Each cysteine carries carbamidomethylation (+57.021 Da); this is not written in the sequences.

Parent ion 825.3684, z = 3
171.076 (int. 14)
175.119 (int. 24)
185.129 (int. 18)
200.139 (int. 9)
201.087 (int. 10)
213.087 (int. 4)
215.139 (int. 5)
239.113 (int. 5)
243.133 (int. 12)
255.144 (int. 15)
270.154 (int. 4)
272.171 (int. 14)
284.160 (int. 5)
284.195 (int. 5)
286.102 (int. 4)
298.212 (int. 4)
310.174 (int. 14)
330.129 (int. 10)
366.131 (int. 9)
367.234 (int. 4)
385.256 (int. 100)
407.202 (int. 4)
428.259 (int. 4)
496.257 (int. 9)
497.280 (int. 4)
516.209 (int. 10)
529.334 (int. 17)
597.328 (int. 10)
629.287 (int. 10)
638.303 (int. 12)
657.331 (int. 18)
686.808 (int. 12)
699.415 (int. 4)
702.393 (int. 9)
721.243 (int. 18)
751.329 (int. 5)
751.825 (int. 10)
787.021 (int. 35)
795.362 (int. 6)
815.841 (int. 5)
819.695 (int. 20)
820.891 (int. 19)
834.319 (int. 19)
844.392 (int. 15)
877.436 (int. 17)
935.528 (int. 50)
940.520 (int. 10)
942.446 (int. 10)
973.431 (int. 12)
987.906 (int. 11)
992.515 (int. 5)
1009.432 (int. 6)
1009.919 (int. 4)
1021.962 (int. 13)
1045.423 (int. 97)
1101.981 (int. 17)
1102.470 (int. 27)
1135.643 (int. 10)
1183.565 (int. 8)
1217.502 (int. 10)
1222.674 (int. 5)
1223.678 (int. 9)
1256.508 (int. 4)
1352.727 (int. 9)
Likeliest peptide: DRCCELPGLRDEESCPDLPR
Estimated confidence: 0.99
Elemental formula: C98H160N32O37S3
Precursor error: +2.0 ppm
Bond coverage: 13 of 19
Residues whose order the peaks leave open: R2-C3, C4-E5, P7-R10, S14-C15
Ions assigned: [(385.26, "y(3)"), (1045.42, "b(17)++"), (787.02, "y(19)+++"), (1102.47, "y(9)"), (175.12, "y(1)"), (819.70, "precursor-NH3+++"), (820.89, "y(14)++"), (834.32, "b(6)"), (721.24, "b(5)"), (877.44, "y(15)++"), (1101.98, "b(18)++"), (844.39, "y(7)"), (255.14, "y(2)-NH3"), (272.17, "y(2)"), (1021.96, "y(17)++"), (243.13, "internal EL"), (973.43, "y(8)"), (686.81, "b(11)++"), (987.91, "b(16)++"), (597.33, "y(5)"), (1217.50, "y(10)"), (629.29, "b(10)++"), (751.33, "b(12)++"), (815.84, "b(13)++"), (215.14, "internal EL-CO"), (213.09, "internal PD")]

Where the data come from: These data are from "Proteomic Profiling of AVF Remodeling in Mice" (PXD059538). The origin of the sample is Mus musculus. Conditions of this sample: material: inferior vena cava tissue; time: postoperative day 7. Digestion: trypsin. Source instrument: Q Exactive HF.